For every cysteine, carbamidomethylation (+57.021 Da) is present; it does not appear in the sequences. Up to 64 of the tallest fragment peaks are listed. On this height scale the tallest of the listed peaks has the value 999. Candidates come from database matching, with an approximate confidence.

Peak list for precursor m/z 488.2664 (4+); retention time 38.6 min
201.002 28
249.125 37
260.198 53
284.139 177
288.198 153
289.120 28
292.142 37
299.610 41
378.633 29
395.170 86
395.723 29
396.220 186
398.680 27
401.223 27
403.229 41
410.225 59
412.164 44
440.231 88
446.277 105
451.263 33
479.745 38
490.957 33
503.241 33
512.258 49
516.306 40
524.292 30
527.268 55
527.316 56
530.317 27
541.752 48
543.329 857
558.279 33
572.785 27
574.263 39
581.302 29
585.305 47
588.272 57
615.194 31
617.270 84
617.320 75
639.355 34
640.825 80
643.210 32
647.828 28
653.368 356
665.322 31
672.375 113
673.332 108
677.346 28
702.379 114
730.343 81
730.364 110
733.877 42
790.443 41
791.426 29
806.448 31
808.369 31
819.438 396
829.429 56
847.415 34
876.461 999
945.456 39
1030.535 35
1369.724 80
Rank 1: LSLLGPHAFSHHHIDIR
Match confidence: 0.90
Alternatives: none
Calculated mass: 1949.0384 Da
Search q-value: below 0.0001
Protein: Conserved transmembrane protein (CCNA_02678, A0A0H3CB75)
Residues: 174-190
Species: Caulobacter vibrioides
Measured neutral mass: 1949.036 Da
Order taken from the database: L1-G5, P6-A8, F9-H11, I16-R17
Identified fragments: 288.198: y2+, 395.723: y6++, 403.229: y3+, 516.306: y4+, 572.785: y9-NH3++, 581.302: y9++, 653.368: y5+, 733.877: y12++, 790.443: y6+
Probable co-eluting peptide: VGFEPWLK [z=2] - 260.198: y2+, 446.277: y3+, 543.329: y4+, 672.375: y5+, 819.438: y6+, 829.429: b7+, 876.461: y7+

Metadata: Source species: Caulobacter vibrioides NA1000. For digestion, trypsin was used. Data acquired on timsTOF Pro.